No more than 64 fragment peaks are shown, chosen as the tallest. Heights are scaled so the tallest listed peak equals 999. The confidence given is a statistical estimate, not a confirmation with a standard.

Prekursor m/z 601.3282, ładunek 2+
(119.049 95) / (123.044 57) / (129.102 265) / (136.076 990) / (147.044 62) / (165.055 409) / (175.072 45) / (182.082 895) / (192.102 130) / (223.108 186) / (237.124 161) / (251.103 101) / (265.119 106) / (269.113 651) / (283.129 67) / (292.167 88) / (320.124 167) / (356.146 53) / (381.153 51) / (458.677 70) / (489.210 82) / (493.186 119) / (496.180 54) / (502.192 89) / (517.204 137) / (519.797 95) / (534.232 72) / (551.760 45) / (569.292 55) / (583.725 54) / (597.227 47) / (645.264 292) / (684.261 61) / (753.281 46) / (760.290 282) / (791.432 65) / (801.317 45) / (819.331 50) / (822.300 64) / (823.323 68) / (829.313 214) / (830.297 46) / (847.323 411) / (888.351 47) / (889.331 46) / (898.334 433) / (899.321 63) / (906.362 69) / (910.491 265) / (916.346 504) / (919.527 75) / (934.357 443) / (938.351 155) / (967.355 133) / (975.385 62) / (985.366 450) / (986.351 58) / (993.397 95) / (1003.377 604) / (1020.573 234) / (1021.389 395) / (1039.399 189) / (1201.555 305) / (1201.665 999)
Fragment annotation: 136.076 is imm(Y), 182.082 is y(1), 265.119 is y(2)-H2O, 283.129 is y(2), 292.167 is b(2), 519.797 is y(8)^2, 791.432 is b(6), 910.491 is y(7), 919.527 is b(7), 1020.573 is b(8)
Peptide: YKKELEKTY
Confidence: 0.99
Alternative assignments: none found
Modifications: none; Calculated monoisotopic mass: 1200.6390 Da; Mass error: +2.3 ppm; Cleavages seen: 5 of 8; Source protein: Prelamin-A/C (LMNA, P02545); Protein positions: 259-267; Measured neutral mass: 1200.642 Da; Stretches of unproven order: K3-E6

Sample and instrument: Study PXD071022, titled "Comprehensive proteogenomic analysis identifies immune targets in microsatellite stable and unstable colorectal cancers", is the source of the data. Organism of origin: Homo sapiens. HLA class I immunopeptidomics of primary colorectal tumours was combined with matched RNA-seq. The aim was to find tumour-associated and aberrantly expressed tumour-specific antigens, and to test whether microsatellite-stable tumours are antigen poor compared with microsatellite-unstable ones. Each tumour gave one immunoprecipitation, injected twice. Experimental condition: material: primary tumor tissue (colon); clinical group: colorectal adenocarcinoma; extract: HLA class I peptides (W6/32 immunoprecipitation). These peptides were analyzed without prior protease digestion. Recorded on Orbitrap Ascend.